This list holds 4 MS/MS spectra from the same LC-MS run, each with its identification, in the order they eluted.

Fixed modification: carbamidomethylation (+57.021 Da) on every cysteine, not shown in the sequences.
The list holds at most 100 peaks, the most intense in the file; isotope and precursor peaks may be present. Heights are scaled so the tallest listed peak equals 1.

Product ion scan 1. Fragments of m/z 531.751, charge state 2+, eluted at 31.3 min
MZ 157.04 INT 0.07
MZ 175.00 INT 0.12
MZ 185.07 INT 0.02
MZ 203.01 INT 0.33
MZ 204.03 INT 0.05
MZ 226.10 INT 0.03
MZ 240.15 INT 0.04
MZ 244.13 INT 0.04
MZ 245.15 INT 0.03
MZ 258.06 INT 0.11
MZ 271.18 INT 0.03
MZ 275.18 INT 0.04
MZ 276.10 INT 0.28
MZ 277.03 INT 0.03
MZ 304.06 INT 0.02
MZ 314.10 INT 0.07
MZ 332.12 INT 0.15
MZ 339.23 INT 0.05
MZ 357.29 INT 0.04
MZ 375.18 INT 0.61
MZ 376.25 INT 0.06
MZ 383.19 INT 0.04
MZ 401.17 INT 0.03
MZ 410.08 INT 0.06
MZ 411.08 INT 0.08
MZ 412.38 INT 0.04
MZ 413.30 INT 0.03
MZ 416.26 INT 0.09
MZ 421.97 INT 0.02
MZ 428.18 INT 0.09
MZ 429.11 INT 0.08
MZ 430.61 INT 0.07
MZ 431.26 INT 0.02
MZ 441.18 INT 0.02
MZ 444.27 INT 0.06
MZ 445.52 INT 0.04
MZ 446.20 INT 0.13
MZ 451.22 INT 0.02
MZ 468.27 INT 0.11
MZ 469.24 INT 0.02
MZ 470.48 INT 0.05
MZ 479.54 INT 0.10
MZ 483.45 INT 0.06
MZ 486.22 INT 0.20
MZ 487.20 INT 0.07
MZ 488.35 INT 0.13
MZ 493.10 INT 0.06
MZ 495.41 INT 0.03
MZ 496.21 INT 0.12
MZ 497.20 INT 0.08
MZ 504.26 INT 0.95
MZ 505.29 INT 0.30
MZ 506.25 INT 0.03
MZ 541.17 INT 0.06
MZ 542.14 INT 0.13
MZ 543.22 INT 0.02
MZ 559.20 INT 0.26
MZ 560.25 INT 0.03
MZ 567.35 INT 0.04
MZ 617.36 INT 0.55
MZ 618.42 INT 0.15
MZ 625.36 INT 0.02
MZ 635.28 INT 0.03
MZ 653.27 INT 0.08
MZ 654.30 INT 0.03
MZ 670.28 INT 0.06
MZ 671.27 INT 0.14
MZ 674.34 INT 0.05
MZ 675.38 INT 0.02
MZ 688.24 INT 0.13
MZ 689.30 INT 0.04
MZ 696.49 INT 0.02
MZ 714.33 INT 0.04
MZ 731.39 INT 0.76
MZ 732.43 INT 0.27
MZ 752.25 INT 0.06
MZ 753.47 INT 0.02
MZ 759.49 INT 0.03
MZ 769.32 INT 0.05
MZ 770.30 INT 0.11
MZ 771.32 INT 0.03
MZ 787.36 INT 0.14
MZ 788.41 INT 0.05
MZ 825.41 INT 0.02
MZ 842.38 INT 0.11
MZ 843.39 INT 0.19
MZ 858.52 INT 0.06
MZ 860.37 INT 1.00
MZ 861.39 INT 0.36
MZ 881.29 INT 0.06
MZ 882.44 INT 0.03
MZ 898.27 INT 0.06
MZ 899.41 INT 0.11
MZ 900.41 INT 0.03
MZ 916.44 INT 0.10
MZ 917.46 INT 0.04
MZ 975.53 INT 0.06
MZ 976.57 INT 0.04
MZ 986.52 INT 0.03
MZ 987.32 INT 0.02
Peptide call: SDENLEVEK (prob. 99%)
Peak labels: 175.00 [a2], 185.07 [b2-18], 203.01 [b2], 258.06 [y2-18], 276.10 [y2], 304.06 [a3], 314.10 [b3-18], 332.12 [b3], 375.18 [y3], 376.25 [y3 isotope], 428.18 [b4-18], 446.20 [b4], 486.22 [y4-18], 488.35 [y8^2], 504.26 [y4], 505.29 [y4 isotope], 541.17 [b5-18], 542.14 [b5-17], 543.22 [b5-17 isotope], 559.20 [b5], 560.25 [b5 isotope], 617.36 [y5], 618.42 [y5 isotope], 670.28 [b6-18], 671.27 [b6-17], 688.24 [b6], 689.30 [b6 isotope], 714.33 [y6-17], 731.39 [y6], 732.43 [y6 isotope], 769.32 [b7-18], 770.30 [b7-17], 771.32 [b7-17 isotope], 787.36 [b7], 788.41 [b7 isotope], 842.38 [y7-18], 843.39 [y7-17], 860.37 [y7], 861.39 [y7 isotope], 898.27 [b8-18], 899.41 [b8-17], 900.41 [b8-17 isotope], 916.44 [b8], 917.46 [b8 isotope], 975.53 [y8], 976.57 [y8 isotope]

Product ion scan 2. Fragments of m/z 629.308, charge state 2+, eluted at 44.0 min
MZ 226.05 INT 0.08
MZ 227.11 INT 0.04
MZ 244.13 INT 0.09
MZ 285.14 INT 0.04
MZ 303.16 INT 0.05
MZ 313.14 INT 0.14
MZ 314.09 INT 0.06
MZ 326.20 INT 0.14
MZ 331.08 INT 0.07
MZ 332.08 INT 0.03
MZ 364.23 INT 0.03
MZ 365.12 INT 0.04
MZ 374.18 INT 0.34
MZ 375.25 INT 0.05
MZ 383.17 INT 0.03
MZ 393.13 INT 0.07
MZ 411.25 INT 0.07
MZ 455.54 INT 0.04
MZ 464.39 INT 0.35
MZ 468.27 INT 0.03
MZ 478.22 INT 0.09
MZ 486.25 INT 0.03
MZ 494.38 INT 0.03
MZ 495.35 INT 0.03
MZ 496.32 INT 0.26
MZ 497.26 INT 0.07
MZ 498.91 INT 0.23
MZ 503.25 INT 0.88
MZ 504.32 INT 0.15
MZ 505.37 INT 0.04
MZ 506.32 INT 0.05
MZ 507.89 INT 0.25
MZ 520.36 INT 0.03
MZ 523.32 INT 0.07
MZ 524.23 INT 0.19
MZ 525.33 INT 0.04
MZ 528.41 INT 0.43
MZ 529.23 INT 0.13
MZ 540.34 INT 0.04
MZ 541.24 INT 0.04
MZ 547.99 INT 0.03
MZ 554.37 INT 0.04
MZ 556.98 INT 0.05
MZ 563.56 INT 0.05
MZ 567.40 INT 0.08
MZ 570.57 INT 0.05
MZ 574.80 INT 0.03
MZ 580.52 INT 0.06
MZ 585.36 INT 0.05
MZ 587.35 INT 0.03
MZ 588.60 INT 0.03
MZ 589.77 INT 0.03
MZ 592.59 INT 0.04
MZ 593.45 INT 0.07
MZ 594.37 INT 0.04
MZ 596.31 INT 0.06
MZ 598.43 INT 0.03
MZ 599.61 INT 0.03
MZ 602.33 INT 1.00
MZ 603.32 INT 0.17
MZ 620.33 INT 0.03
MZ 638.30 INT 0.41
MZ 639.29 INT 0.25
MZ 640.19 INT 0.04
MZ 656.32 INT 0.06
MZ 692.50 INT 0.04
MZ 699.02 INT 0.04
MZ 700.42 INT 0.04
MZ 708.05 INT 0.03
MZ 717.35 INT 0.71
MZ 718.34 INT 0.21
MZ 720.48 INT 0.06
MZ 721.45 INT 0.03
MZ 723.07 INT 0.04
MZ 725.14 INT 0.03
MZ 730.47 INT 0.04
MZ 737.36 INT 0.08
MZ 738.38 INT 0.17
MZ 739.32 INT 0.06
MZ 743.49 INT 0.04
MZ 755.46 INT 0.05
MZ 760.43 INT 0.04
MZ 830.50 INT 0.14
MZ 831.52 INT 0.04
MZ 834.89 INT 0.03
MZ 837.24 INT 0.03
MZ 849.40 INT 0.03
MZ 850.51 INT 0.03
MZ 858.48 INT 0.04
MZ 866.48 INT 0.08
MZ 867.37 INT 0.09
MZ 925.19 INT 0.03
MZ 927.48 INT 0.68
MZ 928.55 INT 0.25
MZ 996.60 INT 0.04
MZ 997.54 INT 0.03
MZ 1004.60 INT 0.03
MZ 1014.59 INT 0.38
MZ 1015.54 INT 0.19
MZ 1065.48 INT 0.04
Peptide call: QDSPIDVEAQR (prob. 99%)
Peak labels: 226.05 [b2-18], 244.13 [b2], 285.14 [y2-18], 313.14 [b3-18], 331.08 [b3], 374.18 [y3], 375.25 [y3 isotope], 411.25 [b4-17], 464.39 [y8^2], 486.25 [y4-17], 498.91 [y9-18^2], 503.25 [y4], 504.32 [y4 isotope], 507.89 [y9^2], 523.32 [b5-18], 524.23 [b5-17], 525.33 [b5-17 isotope], 541.24 [b5], 602.33 [y5], 603.32 [y5 isotope], 638.30 [b6-18], 656.32 [b6], 717.35 [y6], 718.34 [y6 isotope], 737.36 [b7-18], 738.38 [b7-17], 739.32 [b7-17 isotope], 830.50 [y7], 831.52 [y7 isotope], 866.48 [b8-18], 867.37 [b8-17], 927.48 [y8], 928.55 [y8 isotope], 996.60 [y9-18], 1014.59 [y9], 1015.54 [y9 isotope], 1065.48 [b10-18]

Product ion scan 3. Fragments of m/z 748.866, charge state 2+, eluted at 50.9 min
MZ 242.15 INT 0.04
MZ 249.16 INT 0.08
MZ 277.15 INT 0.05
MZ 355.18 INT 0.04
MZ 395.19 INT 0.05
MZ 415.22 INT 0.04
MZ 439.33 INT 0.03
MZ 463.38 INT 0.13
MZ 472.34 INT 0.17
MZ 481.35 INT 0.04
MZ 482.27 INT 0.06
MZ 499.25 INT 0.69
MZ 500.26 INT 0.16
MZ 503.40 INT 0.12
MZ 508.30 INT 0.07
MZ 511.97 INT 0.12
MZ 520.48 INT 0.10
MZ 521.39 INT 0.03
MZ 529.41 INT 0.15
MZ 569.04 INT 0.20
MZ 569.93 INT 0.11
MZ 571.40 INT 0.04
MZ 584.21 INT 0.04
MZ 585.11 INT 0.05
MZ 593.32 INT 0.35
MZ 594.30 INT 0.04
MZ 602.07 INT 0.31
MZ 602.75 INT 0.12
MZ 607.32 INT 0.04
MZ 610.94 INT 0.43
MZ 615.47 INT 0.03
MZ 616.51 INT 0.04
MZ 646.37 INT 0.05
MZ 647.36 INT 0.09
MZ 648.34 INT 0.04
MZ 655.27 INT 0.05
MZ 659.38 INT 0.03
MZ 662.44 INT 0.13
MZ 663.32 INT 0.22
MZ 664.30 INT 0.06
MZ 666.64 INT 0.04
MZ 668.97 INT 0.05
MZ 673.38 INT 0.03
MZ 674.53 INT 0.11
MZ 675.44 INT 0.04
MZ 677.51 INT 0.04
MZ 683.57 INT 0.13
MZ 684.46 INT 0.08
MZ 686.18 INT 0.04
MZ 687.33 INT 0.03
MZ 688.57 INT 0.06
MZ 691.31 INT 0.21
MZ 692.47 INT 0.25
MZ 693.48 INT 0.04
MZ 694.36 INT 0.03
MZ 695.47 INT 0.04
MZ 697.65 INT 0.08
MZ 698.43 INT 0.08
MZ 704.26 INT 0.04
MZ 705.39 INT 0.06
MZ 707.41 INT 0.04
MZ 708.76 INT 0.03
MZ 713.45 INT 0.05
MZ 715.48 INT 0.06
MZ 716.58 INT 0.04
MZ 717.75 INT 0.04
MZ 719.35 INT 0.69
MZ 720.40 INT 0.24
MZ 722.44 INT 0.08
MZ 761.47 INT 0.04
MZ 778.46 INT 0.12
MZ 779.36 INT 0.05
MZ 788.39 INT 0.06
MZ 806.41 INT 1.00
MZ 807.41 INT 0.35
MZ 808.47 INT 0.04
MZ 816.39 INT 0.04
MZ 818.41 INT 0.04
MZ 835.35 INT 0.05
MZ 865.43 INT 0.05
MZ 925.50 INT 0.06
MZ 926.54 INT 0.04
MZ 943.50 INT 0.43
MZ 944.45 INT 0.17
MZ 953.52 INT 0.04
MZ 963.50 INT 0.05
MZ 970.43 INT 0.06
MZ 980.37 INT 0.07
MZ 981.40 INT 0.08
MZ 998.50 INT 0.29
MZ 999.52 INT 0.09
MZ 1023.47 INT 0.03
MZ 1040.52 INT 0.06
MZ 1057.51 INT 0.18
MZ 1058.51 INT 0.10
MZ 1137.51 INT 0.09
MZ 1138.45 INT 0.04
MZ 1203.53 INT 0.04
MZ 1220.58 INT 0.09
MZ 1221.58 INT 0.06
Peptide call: LYYNHSGYPGGLR (prob. 99%)
Peak labels: 249.16 [a2], 277.15 [b2], 463.38 [y9-18^2], 472.34 [y9^2], 481.35 [y5-18], 482.27 [y5-17], 499.25 [y5], 500.26 [y5 isotope], 520.48 [y10-18^2], 529.41 [y10^2], 610.94 [y11^2], 662.44 [y6], 663.32 [a5], 673.38 [b5-18], 691.31 [b5], 692.47 [y12^2], 719.35 [y7], 720.40 [y7 isotope], 778.46 [b6], 779.36 [b6 isotope], 788.39 [y8-18], 806.41 [y8], 807.41 [y8 isotope], 818.41 [b7-17], 835.35 [b7], 925.50 [y9-18], 926.54 [y9-18 isotope], 943.50 [y9], 944.45 [y9 isotope], 970.43 [a8], 980.37 [b8-18], 981.40 [b8-17], 998.50 [b8], 999.52 [b8 isotope], 1040.52 [y10-17], 1057.51 [y10], 1058.51 [y10 isotope], 1203.53 [y11-17], 1220.58 [y11], 1221.58 [y11 isotope]

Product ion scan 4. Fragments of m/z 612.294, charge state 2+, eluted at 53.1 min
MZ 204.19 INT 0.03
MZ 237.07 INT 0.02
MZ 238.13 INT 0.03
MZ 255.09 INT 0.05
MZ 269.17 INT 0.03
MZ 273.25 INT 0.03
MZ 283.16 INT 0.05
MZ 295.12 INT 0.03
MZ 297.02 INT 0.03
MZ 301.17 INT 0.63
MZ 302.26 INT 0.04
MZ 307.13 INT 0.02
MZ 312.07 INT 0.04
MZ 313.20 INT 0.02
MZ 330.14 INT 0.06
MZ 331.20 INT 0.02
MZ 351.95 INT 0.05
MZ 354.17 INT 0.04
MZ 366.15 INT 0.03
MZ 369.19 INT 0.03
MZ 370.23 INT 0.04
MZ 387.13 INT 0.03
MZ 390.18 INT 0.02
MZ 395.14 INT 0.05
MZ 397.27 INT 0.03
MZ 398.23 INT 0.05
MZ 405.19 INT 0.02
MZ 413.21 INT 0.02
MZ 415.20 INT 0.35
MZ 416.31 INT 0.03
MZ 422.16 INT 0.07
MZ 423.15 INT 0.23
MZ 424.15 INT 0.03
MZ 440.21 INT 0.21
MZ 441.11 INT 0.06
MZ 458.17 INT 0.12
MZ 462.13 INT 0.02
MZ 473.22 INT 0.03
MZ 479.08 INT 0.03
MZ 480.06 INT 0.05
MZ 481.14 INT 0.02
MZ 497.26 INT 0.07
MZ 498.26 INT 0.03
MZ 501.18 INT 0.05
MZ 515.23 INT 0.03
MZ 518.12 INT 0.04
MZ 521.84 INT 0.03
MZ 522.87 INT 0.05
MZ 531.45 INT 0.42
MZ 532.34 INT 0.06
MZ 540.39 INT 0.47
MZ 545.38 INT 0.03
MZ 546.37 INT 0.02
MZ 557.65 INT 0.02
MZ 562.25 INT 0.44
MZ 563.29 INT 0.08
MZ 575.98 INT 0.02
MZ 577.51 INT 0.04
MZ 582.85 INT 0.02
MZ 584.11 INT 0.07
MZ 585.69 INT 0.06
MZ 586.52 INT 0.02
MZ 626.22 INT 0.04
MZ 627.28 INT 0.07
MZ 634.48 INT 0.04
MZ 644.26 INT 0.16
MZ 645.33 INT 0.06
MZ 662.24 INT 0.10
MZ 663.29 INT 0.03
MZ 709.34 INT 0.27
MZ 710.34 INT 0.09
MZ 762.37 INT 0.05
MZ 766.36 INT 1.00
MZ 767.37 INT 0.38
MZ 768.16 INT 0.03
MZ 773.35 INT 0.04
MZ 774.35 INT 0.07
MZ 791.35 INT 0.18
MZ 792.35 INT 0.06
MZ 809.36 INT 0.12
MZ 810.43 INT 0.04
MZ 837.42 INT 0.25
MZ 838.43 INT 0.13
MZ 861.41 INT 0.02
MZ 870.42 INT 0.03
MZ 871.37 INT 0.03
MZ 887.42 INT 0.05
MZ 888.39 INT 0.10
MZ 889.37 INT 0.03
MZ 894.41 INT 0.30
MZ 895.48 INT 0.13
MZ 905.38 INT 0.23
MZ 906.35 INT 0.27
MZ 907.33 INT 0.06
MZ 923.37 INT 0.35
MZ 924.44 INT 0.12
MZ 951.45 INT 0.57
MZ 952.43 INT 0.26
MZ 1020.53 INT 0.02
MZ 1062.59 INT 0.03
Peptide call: GSQGGAGFFNPGK (prob. 99%)
Peak labels: 204.19 [y2], 255.09 [b3-18], 283.16 [y3-18], 301.17 [y3], 312.07 [b4-18], 330.14 [b4], 369.19 [b5-18], 387.13 [b5], 398.23 [y4-17], 415.20 [y4], 416.31 [y4 isotope], 440.21 [b6-18], 458.17 [b6], 497.26 [b7-18], 515.23 [b7], 540.39 [y11^2], 562.25 [y5], 563.29 [y5 isotope], 644.26 [b8-18], 662.24 [b8], 663.29 [b8 isotope], 709.34 [y6], 710.34 [y6 isotope], 766.36 [y7], 767.37 [y7 isotope], 791.35 [b9-18], 809.36 [b9], 810.43 [b9 isotope], 837.42 [y8], 838.43 [y8 isotope], 894.41 [y9], 895.48 [y9 isotope], 905.38 [b10-18], 906.35 [b10-17], 907.33 [b10-17 isotope], 923.37 [b10], 924.44 [b10 isotope], 951.45 [y10], 952.43 [y10 isotope], 1020.53 [b11]

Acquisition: The study covers Mesomycoplasma hyopneumoniae 232 and Mycoplasma feriruminatoris. Conditions of this sample: strain: 232; material: cells; medium: Hayflick medium without glucose with 0.5% sodium pyruvate; time: 48 h growth. The peptides come from proteins digested with trypsin. Mass spectrometer LTQ Orbitrap Velos, fragmentation CID. Fragment tolerance: 0.5 m/z.